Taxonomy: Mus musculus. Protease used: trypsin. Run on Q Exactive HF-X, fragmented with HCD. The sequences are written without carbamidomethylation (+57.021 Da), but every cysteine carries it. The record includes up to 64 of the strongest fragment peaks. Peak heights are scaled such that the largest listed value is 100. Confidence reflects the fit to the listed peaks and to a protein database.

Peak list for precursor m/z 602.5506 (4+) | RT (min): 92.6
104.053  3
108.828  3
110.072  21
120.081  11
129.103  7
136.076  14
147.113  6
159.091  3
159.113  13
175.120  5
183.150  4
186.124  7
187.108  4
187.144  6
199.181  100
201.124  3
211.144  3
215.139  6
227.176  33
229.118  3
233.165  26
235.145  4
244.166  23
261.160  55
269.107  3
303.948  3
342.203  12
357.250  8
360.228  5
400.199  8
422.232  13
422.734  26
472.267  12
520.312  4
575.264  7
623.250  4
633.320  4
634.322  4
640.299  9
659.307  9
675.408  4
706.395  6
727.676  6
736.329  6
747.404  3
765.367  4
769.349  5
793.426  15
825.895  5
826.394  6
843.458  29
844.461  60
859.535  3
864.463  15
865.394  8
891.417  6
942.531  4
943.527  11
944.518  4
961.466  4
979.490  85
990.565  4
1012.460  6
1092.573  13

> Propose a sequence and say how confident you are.
LLYVHMLGYPAHFGQMECLK
Chance of being right: 0.99

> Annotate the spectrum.
104.053 = Imm-M | 110.072 = Imm-H | 120.081 = Imm-F | 129.103 = y1-H2O | 136.076 = Imm-Y | 147.113 = y1 | 199.181 = a2 | 227.176 = b2 | 400.199 = int(YVH) | 575.264 = y9++ | 640.299 = y16+++ | 659.307 = y11++ | 727.676 = y18+++ | 765.367 = y19+++ | 769.349 = y13++ | 825.895 = y14++ | 826.394 = y14++ 13C | 865.394 = y7 | 891.417 = y15++ | 1012.460 = y8
Likely also present: FLVPIESIER (2+), giving 175.120 = y1 | 261.160 = b2 | 360.228 = b3 | 633.320 = y5 | 843.458 = y7 | 942.531 = y8